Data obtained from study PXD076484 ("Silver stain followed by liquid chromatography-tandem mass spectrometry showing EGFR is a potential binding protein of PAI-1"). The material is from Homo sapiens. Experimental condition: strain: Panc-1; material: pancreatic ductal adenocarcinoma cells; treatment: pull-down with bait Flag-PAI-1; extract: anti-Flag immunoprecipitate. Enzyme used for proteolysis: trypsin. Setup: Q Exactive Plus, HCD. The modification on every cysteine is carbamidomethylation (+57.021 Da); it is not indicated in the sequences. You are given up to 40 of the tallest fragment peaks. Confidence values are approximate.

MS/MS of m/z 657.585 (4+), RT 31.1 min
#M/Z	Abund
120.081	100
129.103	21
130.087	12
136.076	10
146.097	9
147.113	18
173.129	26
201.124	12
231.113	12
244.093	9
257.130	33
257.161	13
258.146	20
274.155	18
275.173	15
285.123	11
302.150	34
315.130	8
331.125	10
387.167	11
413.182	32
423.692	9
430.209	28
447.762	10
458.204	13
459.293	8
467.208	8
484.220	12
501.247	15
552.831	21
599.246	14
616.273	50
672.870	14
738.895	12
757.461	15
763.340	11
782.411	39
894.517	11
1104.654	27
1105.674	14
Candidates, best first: {"[+26.0157]-QFQADFTSLSDQEPLHVAQALQK": 0.85, "another sequence or form": 0.15}
Cleavages seen: 13 of 22; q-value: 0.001; Species: Homo sapiens; Order not shown by the fragments: Q1-F2, T7-L9, D11-E13, P14-L15, V17-Q19, A20-L21
Explained peaks: immonium F (120.081) | y1-H2O+ (129.103) | y1-NH3+ (130.087) | y1+ (147.113) | internal SL-CO (173.129) | internal SL (201.124) | internal DQ (244.093) | y2-H2O+ (257.161) | y2-NH3+ (258.146) | a2+ (274.155) | y2+ (275.173) | b2-NH3+ (285.123) | b2+ (302.150) | internal QAD (315.130) | internal SDQ (331.125) | b3-NH3+ (413.182) | b3+ (430.209) | y8++ (447.762) | y4+ (459.293) | b4-NH3+ (484.220) | b4+ (501.247) | y10++ (552.831) | b5-NH3+ (599.246) | b5+ (616.273) | y12-NH3++ (672.870) | y13++ (738.895) | y7+ (757.461) | b6+ (763.340) | y14++ (782.411) | y8+ (894.517) | y10+ (1104.654)